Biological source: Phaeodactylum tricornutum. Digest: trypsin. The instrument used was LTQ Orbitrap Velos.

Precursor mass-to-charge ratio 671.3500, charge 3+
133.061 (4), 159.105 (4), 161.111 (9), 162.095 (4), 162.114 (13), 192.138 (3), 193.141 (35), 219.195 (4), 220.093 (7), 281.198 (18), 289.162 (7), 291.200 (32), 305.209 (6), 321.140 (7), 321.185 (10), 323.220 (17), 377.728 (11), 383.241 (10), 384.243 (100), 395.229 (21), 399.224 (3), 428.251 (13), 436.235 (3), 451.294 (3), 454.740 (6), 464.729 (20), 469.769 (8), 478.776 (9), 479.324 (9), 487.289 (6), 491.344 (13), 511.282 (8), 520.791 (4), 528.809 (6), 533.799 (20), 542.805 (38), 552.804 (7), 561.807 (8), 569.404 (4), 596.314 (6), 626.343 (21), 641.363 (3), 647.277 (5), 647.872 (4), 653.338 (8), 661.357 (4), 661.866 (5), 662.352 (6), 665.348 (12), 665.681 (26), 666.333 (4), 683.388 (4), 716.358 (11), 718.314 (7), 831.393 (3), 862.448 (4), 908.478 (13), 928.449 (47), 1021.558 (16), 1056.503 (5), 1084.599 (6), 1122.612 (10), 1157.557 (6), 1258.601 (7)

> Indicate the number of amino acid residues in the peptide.
15 amino acid residues.

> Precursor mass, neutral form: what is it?
2011.028 Da [(m/z − 1.00728) × 3].

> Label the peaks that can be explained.
289.162,y2+ +NR
647.277,y5+ +NED
718.314,y6+ +A
831.393,y7+ +L
928.449,y8+ +P
464.729,y8++
1056.503,y9+ +Q
1157.557,y10+ +T
1258.601,y11+ +T
641.363,b3+ +(itraq8)-QAH
321.185,b3++
377.728,b4++ +L
428.251,b5++ +T
478.776,b6++ +T
1084.599,b7+ +Q
542.805,b7++
647.872,b9++ +PL
683.388,b10++ +A
862.448,b13++ +NED
487.289,b2-NH3+
469.769,b6-H2O++
533.799,b7-H2O++
665.348,precursor-H2O+++
665.681,precursor-NH3+++

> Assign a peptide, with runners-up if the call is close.
(itraq8)-QAHLTTQPLANEDNR - 99%

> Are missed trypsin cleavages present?
None were missed.

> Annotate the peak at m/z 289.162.
The peak at m/z 289.162 is the ion y2+, which here means the last 2 residues (NR), charge 1+.

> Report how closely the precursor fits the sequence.
m/z (calc) = 671.3536; error = -5.4 ppm.

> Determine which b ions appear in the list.
b3, b4, b5, b6, b7, b9, b10 and b13.